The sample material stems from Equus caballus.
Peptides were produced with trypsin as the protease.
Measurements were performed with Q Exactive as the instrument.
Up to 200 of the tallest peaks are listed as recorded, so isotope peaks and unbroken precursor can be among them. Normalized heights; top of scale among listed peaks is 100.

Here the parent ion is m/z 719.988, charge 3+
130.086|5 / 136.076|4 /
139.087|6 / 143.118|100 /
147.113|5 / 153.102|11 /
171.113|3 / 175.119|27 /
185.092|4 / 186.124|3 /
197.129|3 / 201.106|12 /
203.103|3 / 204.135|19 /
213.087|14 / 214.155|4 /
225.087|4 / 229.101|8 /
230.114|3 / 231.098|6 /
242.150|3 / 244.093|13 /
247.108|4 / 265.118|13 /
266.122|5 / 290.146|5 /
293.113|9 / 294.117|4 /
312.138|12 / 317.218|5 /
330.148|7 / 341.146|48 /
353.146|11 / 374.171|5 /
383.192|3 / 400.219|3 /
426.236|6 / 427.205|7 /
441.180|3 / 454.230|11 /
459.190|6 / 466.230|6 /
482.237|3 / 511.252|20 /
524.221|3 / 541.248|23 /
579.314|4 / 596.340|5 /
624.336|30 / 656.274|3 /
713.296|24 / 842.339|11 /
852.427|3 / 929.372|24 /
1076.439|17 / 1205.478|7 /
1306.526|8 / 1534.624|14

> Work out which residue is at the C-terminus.
Arginine, i.e. R.

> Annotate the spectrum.
y(1) = 175.12; y(2) = 290.15; y(3) = 427.21; y(4) = 541.25; y(5) = 656.27; y(6) = 713.30; y(7) = 842.34; y(8) = 929.37; y(9) = 1076.44; y(10) = 1205.48; y(11) = 1306.53; y(13) = 1534.62; b(1) = 171.11; b(3) = 383.19; b(4) = 511.25; b(5) = 624.34; b(7) = 852.43; y(4)-NH3 = 524.22; a(1) = 143.12; a(5) = 596.34; PD-CO internal = 185.09; PM-CO internal = 201.11; TE-CO internal = 203.10; PD internal = 213.09; QL-CO internal = 214.16; PM internal = 229.10; TE internal = 231.10; QL internal = 242.15; DQ internal = 244.09; PMT-H2O internal = 312.14; PMT internal = 330.15; PDQ internal = 341.15; PDQL internal = 454.23; PMTE internal = 459.19

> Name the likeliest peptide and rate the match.
[+57.0215]-LPDQLPMTEFSEGDNHDR 90%

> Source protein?
Clusterin (CLU, Q29482), residues 265 to 282.

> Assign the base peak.
At m/z 143.118 the ion is a(1), which denotes the first residue (L), charge 1+, minus CO.